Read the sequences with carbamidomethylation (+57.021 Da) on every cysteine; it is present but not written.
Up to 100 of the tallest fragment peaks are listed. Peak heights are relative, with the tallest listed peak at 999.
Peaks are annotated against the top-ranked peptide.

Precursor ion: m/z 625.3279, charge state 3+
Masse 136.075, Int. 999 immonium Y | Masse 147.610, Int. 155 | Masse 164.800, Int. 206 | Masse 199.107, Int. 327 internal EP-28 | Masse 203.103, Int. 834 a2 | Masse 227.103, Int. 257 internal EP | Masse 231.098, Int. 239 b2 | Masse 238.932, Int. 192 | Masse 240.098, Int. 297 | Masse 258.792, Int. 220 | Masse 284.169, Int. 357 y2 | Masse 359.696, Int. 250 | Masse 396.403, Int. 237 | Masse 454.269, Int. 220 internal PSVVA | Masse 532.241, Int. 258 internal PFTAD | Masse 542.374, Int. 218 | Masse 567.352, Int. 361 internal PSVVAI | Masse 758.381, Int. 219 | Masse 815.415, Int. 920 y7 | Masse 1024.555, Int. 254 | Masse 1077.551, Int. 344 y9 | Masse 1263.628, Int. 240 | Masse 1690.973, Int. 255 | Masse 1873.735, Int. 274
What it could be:
- TEPSVVAIVYPFTADHK 90%
PTMs: none
Molecular formula: C87H132N20O26
Calculated monoisotopic mass: 1872.9622 Da
Mass error: -0.2 ppm
Protein match: ATP-citrate synthase (LOC113505697, A0A7E5WTZ2)
Location: 511-527

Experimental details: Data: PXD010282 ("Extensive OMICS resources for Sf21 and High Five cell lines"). The study covers Spodoptera frugiperda and Trichoplusia ni. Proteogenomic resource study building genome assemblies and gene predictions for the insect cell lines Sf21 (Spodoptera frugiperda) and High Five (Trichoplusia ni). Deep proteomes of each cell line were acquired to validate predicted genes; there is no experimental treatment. Sample details: strain: High Five; material: cells; extract: tryptic peptides, high pH reversed-phase prefractionated; method: MaxQuant Andromeda peak list, HCD FTMS. enzyme=trypsin. Fragment peaks have been charge-reduced to 1+ wherever their charge could be determined.